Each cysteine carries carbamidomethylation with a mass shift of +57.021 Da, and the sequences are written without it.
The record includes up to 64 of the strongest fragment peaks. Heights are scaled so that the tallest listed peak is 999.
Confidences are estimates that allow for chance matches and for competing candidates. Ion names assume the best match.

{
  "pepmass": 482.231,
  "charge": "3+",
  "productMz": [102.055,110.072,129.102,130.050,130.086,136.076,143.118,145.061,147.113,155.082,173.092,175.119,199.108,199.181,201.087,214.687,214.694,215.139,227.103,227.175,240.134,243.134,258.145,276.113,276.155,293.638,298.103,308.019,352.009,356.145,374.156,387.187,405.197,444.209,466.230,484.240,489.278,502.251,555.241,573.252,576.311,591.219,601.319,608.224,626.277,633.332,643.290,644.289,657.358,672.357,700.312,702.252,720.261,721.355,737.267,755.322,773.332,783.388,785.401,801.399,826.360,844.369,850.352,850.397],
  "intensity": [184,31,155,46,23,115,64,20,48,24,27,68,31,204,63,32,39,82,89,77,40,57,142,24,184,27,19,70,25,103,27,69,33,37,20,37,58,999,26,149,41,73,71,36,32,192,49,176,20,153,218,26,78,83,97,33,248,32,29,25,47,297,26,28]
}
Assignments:
- 102.06: E immonium
- 129.10: y(1)-H2O
- 130.09: y(1)-NH3
- 147.11: y(1)
- 173.09: int(EA-CO)
- 199.11: int(PE-CO)
- 201.09: int(EA)
- 227.10: int(PE)
- 240.13: b(2)-H2O
- 258.15: b(2)
- 276.16: y(2)
- 356.15: int(PEE)
- 387.19: y(3)-H2O
- 405.20: y(3)
- 444.21: b(4)
- 484.24: y(4)-H2O
- 502.25: y(4)
- 555.24: b(5)-H2O
- 573.25: b(5)
- 601.32: y(5)
- 626.28: b(6)-H2O
- 644.29: b(6)
- 672.36: y(6)
- 755.32: b(7)-H2O
- 773.33: b(7)
- 783.39: y(7)-H2O
- 801.40: y(7)
- 826.36: b(8)-H2O
- 844.37: b(8)
Putative peptide: KEGEEAEAVPEEK
Match confidence: almost certain
Modifications: none
Elemental formula: C60H97N15O26
Explained intensity: 63%
Neutral mass: 1443.671 Da
Residues whose order the peaks leave open: K1-E2, G3-E4

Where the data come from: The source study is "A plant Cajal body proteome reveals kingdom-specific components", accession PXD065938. organism=Nicotiana benthamiana. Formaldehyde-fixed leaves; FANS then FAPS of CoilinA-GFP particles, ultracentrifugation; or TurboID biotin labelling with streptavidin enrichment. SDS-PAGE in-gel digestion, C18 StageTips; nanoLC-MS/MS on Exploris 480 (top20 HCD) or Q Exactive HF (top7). The digesting enzyme was trypsin. These are deconvoluted peaks, so an ion of higher charge, the precursor included, can appear at its 1+ m/z.